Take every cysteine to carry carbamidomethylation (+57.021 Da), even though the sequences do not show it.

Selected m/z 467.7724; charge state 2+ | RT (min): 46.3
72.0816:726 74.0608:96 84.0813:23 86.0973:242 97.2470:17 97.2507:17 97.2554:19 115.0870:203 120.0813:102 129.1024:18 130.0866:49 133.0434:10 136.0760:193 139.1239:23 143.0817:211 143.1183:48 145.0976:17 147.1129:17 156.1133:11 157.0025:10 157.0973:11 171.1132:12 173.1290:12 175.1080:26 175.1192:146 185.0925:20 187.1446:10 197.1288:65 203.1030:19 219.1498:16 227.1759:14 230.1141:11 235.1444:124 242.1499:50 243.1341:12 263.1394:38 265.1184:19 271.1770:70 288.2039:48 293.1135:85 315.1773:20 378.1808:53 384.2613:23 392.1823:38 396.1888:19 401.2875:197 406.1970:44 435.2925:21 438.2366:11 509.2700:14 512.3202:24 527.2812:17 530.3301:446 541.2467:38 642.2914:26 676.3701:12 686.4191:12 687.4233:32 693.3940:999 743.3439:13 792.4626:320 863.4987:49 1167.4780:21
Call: AAVYEILR, probability 0.99
Modified residues: none
Theoretical neutral mass: 933.5284 Da
Error: +2.0 ppm
Share of listed intensity explained: 83%
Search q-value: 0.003
Neutral mass: 933.530 Da
Order taken from the database: none
Fragment assignments: [(693.3940, "y5"), (72.0816, "immonium V"), (530.3301, "y4"), (792.4626, "y6"), (86.0973, "immonium L/I"), (143.0817, "b2"), (115.0870, "a2"), (401.2875, "y3"), (136.0760, "immonium Y"), (175.1192, "y1"), (235.1444, "internal VY-CO"), (293.1135, "internal YE"), (271.1770, "y2-NH3"), (242.1499, "b3"), (863.4987, "y7"), (288.2039, "y2"), (143.1183, "internal AV-CO"), (406.1970, "internal YEI"), (263.1394, "internal VY"), (392.1823, "internal VYE"), (512.3202, "y4-H2O"), (384.2613, "y3-NH3"), (265.1184, "internal YE-CO"), (227.1759, "internal IL"), (676.3701, "y5-NH3"), (171.1132, "internal AV"), (243.1341, "internal EI")]

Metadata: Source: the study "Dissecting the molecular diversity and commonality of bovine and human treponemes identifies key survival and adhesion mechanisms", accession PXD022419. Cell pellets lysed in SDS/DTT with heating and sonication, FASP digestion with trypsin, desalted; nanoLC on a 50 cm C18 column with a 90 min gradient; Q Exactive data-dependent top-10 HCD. Conditions of this sample: organism: Treponema phagedenis; material: cell pellet. enzyme=trypsin. Data acquired on Q Exactive.